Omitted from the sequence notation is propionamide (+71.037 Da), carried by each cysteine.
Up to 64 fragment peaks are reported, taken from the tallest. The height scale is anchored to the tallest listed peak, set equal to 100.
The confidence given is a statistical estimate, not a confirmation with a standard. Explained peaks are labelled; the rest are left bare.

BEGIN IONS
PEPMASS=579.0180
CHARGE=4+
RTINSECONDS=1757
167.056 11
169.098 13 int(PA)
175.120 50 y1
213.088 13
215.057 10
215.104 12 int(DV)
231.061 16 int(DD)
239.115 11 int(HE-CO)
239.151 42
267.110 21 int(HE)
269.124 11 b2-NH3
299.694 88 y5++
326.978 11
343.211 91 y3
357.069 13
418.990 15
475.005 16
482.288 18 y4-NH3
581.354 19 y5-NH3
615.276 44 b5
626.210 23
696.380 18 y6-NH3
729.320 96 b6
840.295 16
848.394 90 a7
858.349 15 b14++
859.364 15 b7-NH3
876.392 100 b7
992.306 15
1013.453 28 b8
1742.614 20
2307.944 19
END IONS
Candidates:
- EREAENFHEEDDVDVRPAR, very likely
Molecular formula: C95H145N31O37
Precursor mass error: +0.5 ppm
Intensity explained: 77%
Taxon: Homo sapiens
Observed mass: 2312.043 Da

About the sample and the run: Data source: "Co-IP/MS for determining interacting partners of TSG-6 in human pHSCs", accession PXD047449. The sample is from Homo sapiens. Protease used: trypsin. Note that the data were acquired on Orbitrap Fusion with HCD fragmentation.